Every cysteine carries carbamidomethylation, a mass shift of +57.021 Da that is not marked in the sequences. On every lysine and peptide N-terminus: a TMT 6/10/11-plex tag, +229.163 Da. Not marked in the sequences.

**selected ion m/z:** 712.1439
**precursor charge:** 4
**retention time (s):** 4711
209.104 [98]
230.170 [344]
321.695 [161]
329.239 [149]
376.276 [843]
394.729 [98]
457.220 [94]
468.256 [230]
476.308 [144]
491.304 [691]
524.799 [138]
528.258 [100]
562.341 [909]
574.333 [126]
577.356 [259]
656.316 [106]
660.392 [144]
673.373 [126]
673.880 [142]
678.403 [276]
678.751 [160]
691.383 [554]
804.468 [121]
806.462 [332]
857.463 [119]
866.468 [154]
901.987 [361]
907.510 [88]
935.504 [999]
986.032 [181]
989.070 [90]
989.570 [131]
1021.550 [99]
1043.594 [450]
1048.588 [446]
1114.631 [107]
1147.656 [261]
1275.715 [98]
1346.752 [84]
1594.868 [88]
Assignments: 376.276 [y1] | 491.304 [y2] | 562.341 [y3] | 691.383 [y4] | 804.468 [y5] | 1043.594 [y8] | 1114.631 [y9] | 329.239 [b1] | 476.308 [b2] | 577.356 [b3] | 678.403 [b4] | 806.462 [b5] | 935.504 [b6] | 1048.588 [b7] | 1147.656 [b8] | 1275.715 [b9] | 1346.752 [b10] | 1594.868 [b12] | 866.468 [b13^2] | 901.987 [b14^2] | 986.032 [b16^2] | 1021.550 [b17^2] | 673.373 [y4-18] | 660.392 [b4-18] | 857.463 [b13-18^2] | 907.510 [a6] | 209.104 [internal HA] | 457.220 [internal AFTH] | 230.170 [intact tag]
Candidate peptides:
* VFTTQELVQAFTHAPAALEADK, probability 0.99
Mods: only the fixed ones
Calculated mass: 2844.5427 Da
Precursor mass error: +1.3 ppm
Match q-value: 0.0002
Precursor neutral mass: 2844.546 Da

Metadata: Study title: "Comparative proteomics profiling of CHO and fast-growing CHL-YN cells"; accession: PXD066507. Species sampled: Cricetulus griseus. Experimental condition: tmt channels: CHO-K1-IgG cells, CHL-YN-IgG cells, lung tissue (triplicates); fraction: 12. Proteins were cut into peptides with trypsin. Instrument and fragmentation method: Orbitrap Fusion Lumos, HCD.